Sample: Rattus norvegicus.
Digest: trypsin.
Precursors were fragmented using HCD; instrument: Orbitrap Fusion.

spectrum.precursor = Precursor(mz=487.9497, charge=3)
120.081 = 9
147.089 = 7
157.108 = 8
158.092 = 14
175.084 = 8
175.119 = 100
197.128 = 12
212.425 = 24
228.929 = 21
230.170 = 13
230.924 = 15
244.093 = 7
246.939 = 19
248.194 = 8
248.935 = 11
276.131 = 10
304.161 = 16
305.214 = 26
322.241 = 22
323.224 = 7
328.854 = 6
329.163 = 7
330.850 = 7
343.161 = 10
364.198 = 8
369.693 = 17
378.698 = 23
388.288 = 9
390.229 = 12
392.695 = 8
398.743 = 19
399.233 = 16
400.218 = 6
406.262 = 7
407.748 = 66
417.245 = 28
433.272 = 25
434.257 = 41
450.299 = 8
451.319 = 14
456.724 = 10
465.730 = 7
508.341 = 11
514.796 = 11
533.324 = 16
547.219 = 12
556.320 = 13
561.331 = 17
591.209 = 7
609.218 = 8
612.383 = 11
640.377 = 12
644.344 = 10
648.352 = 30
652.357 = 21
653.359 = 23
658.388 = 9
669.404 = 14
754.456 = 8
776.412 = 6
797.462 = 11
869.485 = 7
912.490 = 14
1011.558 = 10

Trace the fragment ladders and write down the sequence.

Precursor at m/z 487.9497 and 3+, hence neutral mass 1460.827 Da.

Series: y; read from: C-terminus; start: water plus a proton (19.018):
y1 175.119: +156.101 = R
y2 304.161: +129.042 = E
y3 417.245: +113.084 = L/I
Interval from the last y ion to the full peptide (MH+): 1044.59 = unidentified residues

b ladder, read from the N-terminal end, beginning with a proton (1.007):
b1 434.257: +433.250 = E with the terminal +304.21
b2 533.324: +99.067 = V
b3 648.352: +115.028 = D
b4 776.412: +128.060 = Q

Across the two ladders, b 776.412 to the complement of y 417.245: 269.18 = possibly L/I + R (order not shown)

From these steps alone: [TMTpro]-EVDQ{269.18}LER. I and L are not distinguished.

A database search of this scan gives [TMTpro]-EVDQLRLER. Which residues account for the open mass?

269.18 = LR (calculated 269.185)
Total: 1460.827 Da calculated, 1460.827 Da from the precursor.

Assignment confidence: 0.99
Assigned peaks: y_1-H2O at 157.108; y_1-NH3 at 158.092; y_1 at 175.119; internal-DQ at 244.093; y_2 at 304.161; tag ion at 305.214; internal-VDQ at 343.161; y_6-H2O 2+ at 398.743; y_3-H2O at 399.233; y_3-NH3 at 400.218; a_1 at 406.262; y_6 2+ at 407.748; y_3 at 417.245; b_1 at 434.257; y_8 2+ at 514.796; b_2 at 533.324; y_4-NH3 at 556.320; b_3 at 648.352; y_5-NH3 at 669.404; b_4 at 776.412; y_6-NH3 at 797.462; y_7-NH3 at 912.490; y_8-NH3 at 1011.558